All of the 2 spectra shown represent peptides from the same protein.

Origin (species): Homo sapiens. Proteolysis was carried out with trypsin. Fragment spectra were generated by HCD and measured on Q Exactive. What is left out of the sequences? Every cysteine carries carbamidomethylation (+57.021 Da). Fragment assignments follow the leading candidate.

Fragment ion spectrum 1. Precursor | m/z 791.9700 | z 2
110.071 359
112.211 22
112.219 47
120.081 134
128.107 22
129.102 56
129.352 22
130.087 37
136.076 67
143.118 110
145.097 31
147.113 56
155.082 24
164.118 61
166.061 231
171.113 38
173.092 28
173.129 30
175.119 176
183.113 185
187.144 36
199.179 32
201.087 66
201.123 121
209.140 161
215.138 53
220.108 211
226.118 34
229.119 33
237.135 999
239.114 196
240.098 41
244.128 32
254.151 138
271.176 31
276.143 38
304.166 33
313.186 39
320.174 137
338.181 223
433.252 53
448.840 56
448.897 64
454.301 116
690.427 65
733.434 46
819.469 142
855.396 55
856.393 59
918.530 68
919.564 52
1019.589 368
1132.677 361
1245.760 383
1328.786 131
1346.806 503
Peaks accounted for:
- 110.071: immonium H
- 120.081: immonium F
- 173.129: internal-TV-CO
- 175.119: y1
- 183.113: internal-TV-H2O
- 187.144: internal-TL-CO
- 201.123: internal-TV
- 209.140: a2
- 215.138: internal-TL
- 229.119: internal-VE
- 237.135: b2
- 239.114: internal-HT
- 271.176: y2-NH3
- 304.166: internal-VFG
- 320.174: b3-H2O
- 338.181: b3
- 433.252: b4-H2O
- 690.427: y6
- 733.434: y13-H2O++
- 819.469: y7
- 918.530: y8
- 1019.589: y9
- 1132.677: y10
- 1245.760: y11
- 1328.786: y12-H2O
- 1346.806: y12
Call: VHTLLTVEVFGVIR
Reliability: firm

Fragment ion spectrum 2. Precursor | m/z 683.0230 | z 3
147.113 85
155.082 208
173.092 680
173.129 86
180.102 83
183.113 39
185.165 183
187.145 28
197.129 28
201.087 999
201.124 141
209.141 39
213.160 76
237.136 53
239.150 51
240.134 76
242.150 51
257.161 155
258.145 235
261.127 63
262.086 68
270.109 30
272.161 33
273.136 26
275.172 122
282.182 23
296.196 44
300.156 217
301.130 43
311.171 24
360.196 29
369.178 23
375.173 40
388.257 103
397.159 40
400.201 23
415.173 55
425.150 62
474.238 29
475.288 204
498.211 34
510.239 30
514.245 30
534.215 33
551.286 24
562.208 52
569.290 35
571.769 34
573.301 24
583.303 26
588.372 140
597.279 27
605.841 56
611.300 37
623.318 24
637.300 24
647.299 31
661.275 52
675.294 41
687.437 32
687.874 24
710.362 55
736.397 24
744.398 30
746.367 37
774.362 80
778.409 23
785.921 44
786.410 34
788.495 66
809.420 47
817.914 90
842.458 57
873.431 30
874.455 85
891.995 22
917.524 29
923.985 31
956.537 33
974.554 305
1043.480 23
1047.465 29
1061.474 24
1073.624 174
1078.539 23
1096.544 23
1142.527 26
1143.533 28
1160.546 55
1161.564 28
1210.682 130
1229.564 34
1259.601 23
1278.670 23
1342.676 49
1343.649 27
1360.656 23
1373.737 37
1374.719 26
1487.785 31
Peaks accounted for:
- 147.113: y1
- 173.092: a2
- 173.129: internal-TV-CO
- 183.113: internal-TV-H2O
- 185.165: internal-VI-CO
- 201.087: b2
- 201.124: internal-TV
- 209.141: internal-HV-CO
- 213.160: internal-VI
- 237.136: internal-HV
- 242.150: internal-LQ
- 257.161: y2-H2O
- 258.145: y2-NH3
- 261.127: internal-IM[+15.9949]
- 262.086: internal-M[+15.9949]N
- 272.161: a3
- 273.136: internal-YH-CO
- 275.172: y2
- 300.156: b3
- 301.130: internal-YH
- 360.196: internal-VIM[+15.9949]
- 375.173: internal-IM[+15.9949]N
- 388.257: y3
- 400.201: internal-YHV
- 415.173: internal-NYH
- 425.150: internal-M[+15.9949]NY
- 474.238: internal-VIM[+15.9949]N
- 475.288: y4
- 514.245: internal-NYHV
- 562.208: internal-M[+15.9949]NYH
- 588.372: y5
- 605.841: y11++
- 687.437: y6
- 744.398: y13++
- 785.921: y14-CH4SO++
- 788.495: y7
- 817.914: y14++
- 842.458: y15-CH4SO++
- 874.455: y15++
- 891.995: y16-CH4SO++
- 917.524: y8
- 923.985: y16++
- 956.537: y9-H2O
- 974.554: y9
- 1073.624: y10
- 1210.682: y11
- 1373.737: y12
- 1487.785: y13
Call: AEVIM[+15.9949]NYHVGETVLSLQK
Reliability: firm

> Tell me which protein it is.
Splicing factor 3B subunit 3 (SF3B3, Q15393).

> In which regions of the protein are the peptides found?
VHTLLTVEVFGVIR (50-63), AEVIMNYHVGETVLSLQK (1089-1106).

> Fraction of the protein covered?
Sequence coverage is 3% (32 of 1217 residues).